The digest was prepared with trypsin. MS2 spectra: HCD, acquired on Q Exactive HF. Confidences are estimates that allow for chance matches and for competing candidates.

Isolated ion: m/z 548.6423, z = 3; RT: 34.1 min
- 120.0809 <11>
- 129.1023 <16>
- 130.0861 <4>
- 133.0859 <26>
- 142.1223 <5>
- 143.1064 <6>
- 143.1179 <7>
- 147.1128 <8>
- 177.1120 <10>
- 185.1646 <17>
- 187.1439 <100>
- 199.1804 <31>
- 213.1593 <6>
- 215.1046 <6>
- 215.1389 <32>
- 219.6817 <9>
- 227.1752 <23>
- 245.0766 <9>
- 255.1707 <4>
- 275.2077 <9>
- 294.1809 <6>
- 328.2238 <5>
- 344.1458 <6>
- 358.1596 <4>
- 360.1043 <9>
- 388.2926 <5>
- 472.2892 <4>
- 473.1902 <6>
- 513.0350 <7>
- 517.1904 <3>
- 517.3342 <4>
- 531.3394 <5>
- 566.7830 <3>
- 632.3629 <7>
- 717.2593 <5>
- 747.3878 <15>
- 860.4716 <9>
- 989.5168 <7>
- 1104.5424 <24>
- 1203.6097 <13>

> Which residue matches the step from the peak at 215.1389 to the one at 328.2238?
The residue matching the gap of 113.0849 is leucine or isoleucine (L/I), residue mass 113.0841.

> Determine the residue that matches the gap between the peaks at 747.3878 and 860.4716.
The observed gap, 113.0838, agrees with the residue mass of leucine or isoleucine (L/I), 113.0841.

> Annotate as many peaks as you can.
y1-H2O 129.10
y1-NH3 130.09
y1 147.11
int(LV-CO) 185.16
a2 187.14
int(LI-CO) 199.18
int(LV) 213.16
int(VD) 215.10
b2 215.14
int(LI) 227.18
int(DE) 245.08
y2 275.21
b3 328.22
int(VDE) 344.15
int(DEI) 358.16
int(DDE) 360.10
y3 388.29
int(DEID) 473.19
y4 517.33
y5 632.36
y6 747.39
y7 860.47
y8 989.52
y9 1104.54
y10 1203.61

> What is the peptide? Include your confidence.
1. TLILVDEIDDEIKK (99%)

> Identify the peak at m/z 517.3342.
The m/z 517.3342 peak is y4, meaning the last 4 residues (EIKK), charge 1+.

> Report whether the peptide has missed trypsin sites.
Count: 1. Location: after K13.

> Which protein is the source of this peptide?
Long-chain-fatty-acid--CoA ligase (PF3D7_0525100, Q8I3L4), residues 191 to 204.